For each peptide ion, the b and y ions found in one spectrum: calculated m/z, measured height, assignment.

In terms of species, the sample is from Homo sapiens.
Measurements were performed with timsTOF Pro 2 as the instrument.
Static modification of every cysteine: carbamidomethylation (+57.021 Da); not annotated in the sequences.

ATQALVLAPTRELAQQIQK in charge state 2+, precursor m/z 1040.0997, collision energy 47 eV
275.171 54 y2
301.151 51 b3
372.188 53 b4
388.255 100 y3
485.272 72 b5
516.314 52 y4
584.340 68 b6
644.373 30 y5
697.424 67 b7
715.410 37 y6
768.461 79 b8
828.494 41 y7
1214.685 14 y10
1311.738 52 y11
1364.790 44 b13
1382.775 48 y12
1435.827 44 b14
1495.859 41 y13
1563.885 37 b15
1594.927 46 y14
1691.944 13 b16

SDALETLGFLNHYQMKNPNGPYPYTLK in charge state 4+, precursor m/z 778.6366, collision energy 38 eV
274.103 85 b3
311.184 48 y5++
387.187 60 b4
516.230 71 b5
575.301 81 y10++
621.361 73 y5
632.322 95 y11++
649.822 52 b12++
730.362 56 b7
795.383 41 b14++
881.477 56 y7
907.451 81 y15++
938.498 67 y8
1030.499 32 b18++
1033.002 58 y17++
1047.536 31 b10
1089.544 37 y18++
1149.594 45 y10
1161.579 100 b11
1191.589 66 y20++
1248.131 68 y21++
1263.637 83 y11
1298.655 46 y22++
1363.176 56 y23++

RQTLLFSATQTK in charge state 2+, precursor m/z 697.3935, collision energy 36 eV
248.160 54 y2
477.267 94 y4
612.383 92 b5
635.336 74 y6
759.451 100 b6
782.404 76 y7
846.483 51 b7
917.520 83 b8
1018.568 57 b9
1109.620 59 y10
1146.627 49 b10

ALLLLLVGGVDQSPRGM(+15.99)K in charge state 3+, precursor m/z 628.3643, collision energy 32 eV
298.213 46 b3
346.181 29 y6++
411.297 27 b4
467.724 15 y8++
507.271 45 y4
524.381 38 b5
545.769 62 y10++
574.280 52 y11++
604.324 57 y5
623.814 100 y12++
637.465 49 b6
680.356 92 y13++
691.356 34 y6
736.533 49 b7
736.898 44 y14++
793.440 77 y15++
819.414 20 y7
849.982 31 y16++
934.441 38 y8
1090.531 20 y10
1147.552 10 y11
1246.621 20 y12

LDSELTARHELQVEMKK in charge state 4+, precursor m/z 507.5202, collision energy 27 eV
229.118 29 b2
275.208 32 y2
406.248 50 y3
445.193 38 b4
502.776 39 y8++
535.291 29 y4
571.305 100 y9++
576.786 44 b10++
633.328 52 b11++
634.359 22 y5
649.356 49 y10++
684.874 29 y11++
697.357 29 b12++
735.398 49 y12++
762.418 23 y6
791.940 33 y13++
856.462 18 y14++
875.502 17 y7
1368.742 11 y11

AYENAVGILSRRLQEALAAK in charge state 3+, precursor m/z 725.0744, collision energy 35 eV
235.108 77 b2
289.187 49 y3
364.150 49 b3
478.193 42 b4
549.230 72 b5
665.865 67 b12++
734.952 35 y13++
763.462 40 y14++
812.996 61 y15++
848.515 70 y16++
850.958 68 b15++
886.476 45 b16++
905.536 100 y17++
931.488 48 b9
943.018 61 b17++
970.058 53 y18++
978.537 47 b18++
1014.055 51 b19++

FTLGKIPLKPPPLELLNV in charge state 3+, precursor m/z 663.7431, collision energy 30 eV
232.129 89 y2
345.213 77 y3
419.229 44 b4
435.776 63 b8++
499.823 51 b9++
587.340 16 y5
660.408 39 b6
701.945 45 b13++
757.461 13 b7
766.466 71 b14++
823.008 57 b15++
870.545 84 b8
871.053 50 y16++
879.550 100 b16++
936.571 55 b17++
991.582 27 y9

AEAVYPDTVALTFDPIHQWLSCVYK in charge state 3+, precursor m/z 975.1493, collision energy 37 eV
272.124 100 b3
371.193 58 b4
534.256 72 b5
715.866 97 y11++
989.498 54 y16++
1039.032 52 y17++
1195.596 52 y20++
1277.128 7 y21++
1326.662 53 y22++

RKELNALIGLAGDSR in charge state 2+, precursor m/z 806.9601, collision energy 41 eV
527.330 26 b4
641.373 59 b5
712.410 31 b6
788.426 60 y8
825.494 18 b7
901.510 58 y9
972.547 100 y10

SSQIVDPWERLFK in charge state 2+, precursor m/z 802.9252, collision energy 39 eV
294.181 29 y2
303.130 100 b3
416.214 65 b4
515.282 62 b5
563.366 55 y4
630.309 35 b6
692.409 58 y5
878.488 44 y6
975.541 70 y7
1090.568 44 y8
1189.636 21 y9
1198.585 21 b10
1302.720 5 y10

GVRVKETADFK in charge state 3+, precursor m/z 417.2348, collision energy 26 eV
294.181 81 y2
313.198 25 b3
335.206 79 b6++
385.730 49 b7++
409.208 41 y3
412.267 30 b4
421.248 33 b8++
469.253 30 y8++
478.762 81 b9++
480.245 77 y4
540.362 45 b5
547.304 29 y9++
552.296 28 b10++
581.293 100 y5
669.404 22 b6
710.336 51 y6
770.452 22 b7
838.430 7 y7
841.489 17 b8
956.516 9 b9

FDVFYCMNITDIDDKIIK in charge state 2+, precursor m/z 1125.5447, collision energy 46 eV
509.239 80 b4
616.403 69 y5
731.430 16 y6
832.333 66 b6
1060.589 100 y9
1077.417 43 b8
1578.787 26 y13

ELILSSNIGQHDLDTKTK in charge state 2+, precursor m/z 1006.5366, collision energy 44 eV
477.303 100 y4
556.334 39 b5
592.330 8 y5
870.493 21 b8
1255.664 88 y11
1369.707 42 y12